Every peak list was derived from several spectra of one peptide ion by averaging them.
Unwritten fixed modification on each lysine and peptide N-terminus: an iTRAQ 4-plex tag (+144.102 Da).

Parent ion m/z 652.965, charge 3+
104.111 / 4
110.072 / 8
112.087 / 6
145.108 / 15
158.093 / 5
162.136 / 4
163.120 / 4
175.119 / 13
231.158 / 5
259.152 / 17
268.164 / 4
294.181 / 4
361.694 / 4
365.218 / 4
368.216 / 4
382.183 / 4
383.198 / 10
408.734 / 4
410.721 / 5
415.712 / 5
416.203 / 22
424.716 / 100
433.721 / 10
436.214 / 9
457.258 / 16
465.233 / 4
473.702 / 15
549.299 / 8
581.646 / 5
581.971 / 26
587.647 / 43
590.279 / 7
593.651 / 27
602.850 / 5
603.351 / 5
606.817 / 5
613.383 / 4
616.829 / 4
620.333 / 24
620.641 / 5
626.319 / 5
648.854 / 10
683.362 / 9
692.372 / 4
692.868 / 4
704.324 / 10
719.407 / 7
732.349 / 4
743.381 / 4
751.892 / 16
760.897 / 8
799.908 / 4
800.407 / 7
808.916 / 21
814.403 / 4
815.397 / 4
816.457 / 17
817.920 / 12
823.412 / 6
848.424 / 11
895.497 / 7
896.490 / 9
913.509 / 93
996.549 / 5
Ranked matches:
1. NHS(ph)GSRT(ph)PPVALSSSR 90%
2. NHSGS(ph)RT(ph)PPVALSSSR 5%
Too few site-determining ions to place the modification firmly.
Calculated mass: 1955.8738 Da | Cleavages seen: 8 of 15 | Source protein: Serine/arginine repetitive matrix protein 2 (Srrm2, Q8BTI8) | Protein positions: 2050-2065 | Species: Mus musculus | Stretches of unproven order: H2-T7
Peaks accounted for (best match): imm H 110.072, imm R-NH3 112.087, tag ion 145.108, y1-NH3 158.093, y1 175.119, a1 231.158, b1 259.152, internal-PVA 268.164, internal-PPV 294.181, internal-PPVA 365.218, a2 368.216, b6-H3PO4++ 383.198, y8++ 408.734, y4 436.214, y9++ 457.258, b3-H3PO4 465.233, b7-H3PO4++ 473.702, y5 549.299, y6 620.333, y13-H3PO4++ 648.854, y7 719.407, y14-H3PO4++ 732.349, y8 816.457, y9-H2O 895.497, y9-NH3 896.490, y9 913.509, y10-H3PO4 996.549

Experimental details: The sample under study is from Mus musculus. Spectra were acquired by HCD fragmentation.